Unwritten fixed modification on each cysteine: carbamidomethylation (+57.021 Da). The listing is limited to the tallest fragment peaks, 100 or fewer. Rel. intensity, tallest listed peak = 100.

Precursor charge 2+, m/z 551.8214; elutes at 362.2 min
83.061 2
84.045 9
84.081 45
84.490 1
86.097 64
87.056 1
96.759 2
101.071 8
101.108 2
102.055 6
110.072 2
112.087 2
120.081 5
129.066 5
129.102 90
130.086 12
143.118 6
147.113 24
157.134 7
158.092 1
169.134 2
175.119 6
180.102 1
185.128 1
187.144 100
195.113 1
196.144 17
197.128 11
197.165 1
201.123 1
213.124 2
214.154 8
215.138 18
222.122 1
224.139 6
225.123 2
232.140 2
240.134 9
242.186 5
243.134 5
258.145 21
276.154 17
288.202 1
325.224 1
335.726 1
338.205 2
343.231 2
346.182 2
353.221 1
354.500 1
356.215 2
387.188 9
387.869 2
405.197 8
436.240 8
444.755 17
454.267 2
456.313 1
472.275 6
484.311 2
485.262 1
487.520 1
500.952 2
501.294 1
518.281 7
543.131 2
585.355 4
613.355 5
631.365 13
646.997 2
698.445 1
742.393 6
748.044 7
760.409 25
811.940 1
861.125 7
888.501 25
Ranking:
* TLKELIEEK (very high, 99%)
Calculated monoisotopic mass: 1101.6281 Da
Mass error: +0.1 ppm
Explained intensity: 81%
Bonds covered: 8 of 8
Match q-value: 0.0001
Protein match: ATP synthase subunit b (TRIADDRAFT_63741, B3RRP7)
Location: 58-66
Neutral mass: 1101.628 Da
Assigned peaks:
y1	147.113
y2	276.154
y3	405.197
y4	518.281
y5	631.365
y6	760.409
y7	888.501
y7++	444.755
y8++	501.294
b2	215.138
b3	343.231
b4	472.275
b5	585.355
b6	698.445
y1-H2O	129.102
y1-NH3	130.086
y2-H2O	258.145
y3-H2O	387.188
y5-H2O	613.355
y6-H2O	742.393
y7-NH3++	436.240
b2-H2O	197.128
b3-H2O	325.224
b4-H2O	454.267
a2	187.144
int. EL-H2O	225.123
int. LK	242.186
int. EL	243.134
int. ELI-H2O	338.205
int. ELI	356.215
int. LKEL	484.311
int. ELIE	485.262
immonium E-H2O	84.045
immonium K-NH3	84.081
immonium L/I	86.097
immonium K	101.108
immonium E	102.055

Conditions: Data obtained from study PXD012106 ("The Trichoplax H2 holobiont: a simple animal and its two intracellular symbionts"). The analysed material came from Trichoplax sp. H2. Recorded for this sample: material: whole animals. Digestion protease: trypsin. The instrument in this experiment was Q Exactive; ions were fragmented by HCD.